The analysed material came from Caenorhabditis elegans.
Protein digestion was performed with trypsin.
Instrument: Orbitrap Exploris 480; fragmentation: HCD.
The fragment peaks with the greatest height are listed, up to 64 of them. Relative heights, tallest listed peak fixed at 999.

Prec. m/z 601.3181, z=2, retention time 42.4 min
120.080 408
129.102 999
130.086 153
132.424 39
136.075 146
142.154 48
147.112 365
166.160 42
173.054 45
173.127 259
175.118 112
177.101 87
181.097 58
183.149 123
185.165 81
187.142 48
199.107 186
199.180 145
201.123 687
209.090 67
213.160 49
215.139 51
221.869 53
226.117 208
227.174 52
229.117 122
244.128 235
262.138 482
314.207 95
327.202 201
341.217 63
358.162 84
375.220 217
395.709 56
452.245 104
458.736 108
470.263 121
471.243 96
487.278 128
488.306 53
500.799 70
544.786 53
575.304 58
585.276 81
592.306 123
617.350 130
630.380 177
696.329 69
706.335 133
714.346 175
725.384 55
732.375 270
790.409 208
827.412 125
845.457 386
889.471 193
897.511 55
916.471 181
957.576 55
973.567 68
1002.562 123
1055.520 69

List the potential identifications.
(ac)-ADKLDEIIDK, confident, 99%

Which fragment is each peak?
y1	147.112
y2	262.138
y3	375.220
y4	488.306
y5	617.350
y6	732.375
y7	845.457
y8 2+	487.278
y9 2+	544.786
b4	470.263
b7	827.412
b9	1055.520
y1-H2O	129.102
y1-NH3	130.086
y2-H2O	244.128
b4-H2O	452.245
precursor-H2O 2+	592.306
int. LDE	358.162
int. LDEI	471.243

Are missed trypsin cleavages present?
The missed-cleavage count is 1, with no cut after K3.

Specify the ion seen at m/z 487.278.
m/z 487.278 represents y8 2+, namely the last 8 residues (KLDEIIDK), charge 2+.